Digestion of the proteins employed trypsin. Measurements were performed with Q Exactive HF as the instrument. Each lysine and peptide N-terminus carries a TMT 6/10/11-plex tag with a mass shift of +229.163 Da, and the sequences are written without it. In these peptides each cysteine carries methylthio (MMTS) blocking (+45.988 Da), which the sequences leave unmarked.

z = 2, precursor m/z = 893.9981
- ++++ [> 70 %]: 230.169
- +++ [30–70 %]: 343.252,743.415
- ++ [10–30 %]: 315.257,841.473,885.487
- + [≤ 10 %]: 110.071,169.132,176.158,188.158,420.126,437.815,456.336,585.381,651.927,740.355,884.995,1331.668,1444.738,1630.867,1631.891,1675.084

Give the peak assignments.
cleaved tag = 230.169, a1 = 315.257, b1 = 343.252, b2 = 456.336, b3 = 585.381, b9^2 = 743.415, b11^2 = 841.473, precursor-H2O^2 = 884.995, b6 = 885.487, y10 = 1331.668, y11 = 1444.738

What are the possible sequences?
1) IIENGENEKPVS 0.99